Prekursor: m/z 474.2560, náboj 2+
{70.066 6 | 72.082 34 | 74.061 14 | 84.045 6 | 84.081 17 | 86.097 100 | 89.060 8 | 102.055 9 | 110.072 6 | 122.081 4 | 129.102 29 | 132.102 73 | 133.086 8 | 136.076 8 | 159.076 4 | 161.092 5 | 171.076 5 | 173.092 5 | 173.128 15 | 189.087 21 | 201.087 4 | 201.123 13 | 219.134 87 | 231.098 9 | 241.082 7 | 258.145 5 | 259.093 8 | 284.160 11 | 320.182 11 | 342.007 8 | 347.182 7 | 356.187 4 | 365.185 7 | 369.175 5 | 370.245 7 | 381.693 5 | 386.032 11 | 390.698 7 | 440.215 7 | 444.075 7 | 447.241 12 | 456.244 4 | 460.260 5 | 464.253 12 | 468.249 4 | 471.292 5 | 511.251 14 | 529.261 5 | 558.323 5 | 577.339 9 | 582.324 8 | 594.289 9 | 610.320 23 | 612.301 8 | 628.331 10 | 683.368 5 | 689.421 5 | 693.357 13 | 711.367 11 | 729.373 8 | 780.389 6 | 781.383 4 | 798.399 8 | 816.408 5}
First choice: EEKAAVTSL
Confidence: 0.99
Precursor error: +0.3 ppm
Share of listed intensity explained: 67%
Measured neutral mass: 946.497 Da
Order taken from the database: K3-A5
Fragment assignments: 72.082 = immonium V | 74.061 = immonium T | 84.045 = immonium E-H2O | 84.081 = immonium K-NH3 | 86.097 = immonium L/I | 102.055 = a1 | 132.102 = y1 | 161.092 = internal-TS-CO | 171.076 = internal-TS-H2O | 189.087 = internal-TS | 201.123 = y2-H2O | 219.134 = y2 | 231.098 = a2 | 241.082 = b2-H2O | 258.145 = internal-EK | 259.093 = b2 | 320.182 = y3 | 356.187 = b7-H2O^2+ | 369.175 = b3-H2O | 370.245 = internal-KAAV | 440.215 = b4-H2O | 511.251 = b5-H2O | 529.261 = b5 | 610.320 = b6-H2O | 628.331 = b6 | 689.421 = y7 | 711.367 = b7-H2O | 729.373 = b7 | 798.399 = b8-H2O | 816.408 = b8

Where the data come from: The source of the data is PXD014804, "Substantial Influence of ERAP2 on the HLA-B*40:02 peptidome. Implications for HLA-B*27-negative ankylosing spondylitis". The sample analysed here came from Homo sapiens. The sample: strain: HMy2.C1R transfected with HLA-B*40:02; material: B lymphoblastoid cells; extract: HLA class I-bound peptides (W6/32 immunoaffinity, acid elution). No protease step here; the peptides were measured undigested. How were the spectra acquired? On Q Exactive, using HCD.